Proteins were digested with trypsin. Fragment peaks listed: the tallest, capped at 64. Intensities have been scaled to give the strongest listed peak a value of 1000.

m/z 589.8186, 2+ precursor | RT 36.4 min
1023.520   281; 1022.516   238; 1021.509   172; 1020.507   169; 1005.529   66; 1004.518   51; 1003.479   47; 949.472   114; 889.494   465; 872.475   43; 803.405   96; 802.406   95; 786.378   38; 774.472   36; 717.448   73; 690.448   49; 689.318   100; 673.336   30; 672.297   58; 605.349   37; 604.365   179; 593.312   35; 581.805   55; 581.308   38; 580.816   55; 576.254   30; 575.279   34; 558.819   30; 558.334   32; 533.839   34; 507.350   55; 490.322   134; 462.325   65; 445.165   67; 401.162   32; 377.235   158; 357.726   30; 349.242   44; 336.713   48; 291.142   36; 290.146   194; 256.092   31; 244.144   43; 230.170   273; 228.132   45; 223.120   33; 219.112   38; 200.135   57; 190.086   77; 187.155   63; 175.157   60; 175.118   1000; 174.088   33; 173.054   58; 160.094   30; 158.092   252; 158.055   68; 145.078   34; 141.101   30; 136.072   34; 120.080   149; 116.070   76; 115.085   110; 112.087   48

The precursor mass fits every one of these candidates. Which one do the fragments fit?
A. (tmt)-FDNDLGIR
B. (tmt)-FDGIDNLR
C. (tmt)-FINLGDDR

The answer is C, (tmt)-FINLGDDR.

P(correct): 99%
Peaks accounted for: 175.12 = y1+, 290.15 = y2+, 575.28 = y5+, 689.32 = y6+, 802.41 = y7+, 377.24 = b1+, 490.32 = b2+, 604.37 = b3+, 717.45 = b4+, 774.47 = b5+, 889.49 = b6+, 1004.52 = b7+, 158.09 = y1-NH3+, 445.17 = y4-NH3+, 672.30 = y6-NH3+, 872.48 = b6-NH3+, 349.24 = a1+, 462.33 = a2+, 580.82 = precursor-H2O++, 581.31 = precursor-NH3++, 173.05 = int(GD), 228.13 = int(IN), 112.09 = R-NH3 immonium, 120.08 = F immonium, 230.17 = cleaved tag, 581.81 = precursor-NH3++ 13C, 803.41 = y7+ 13C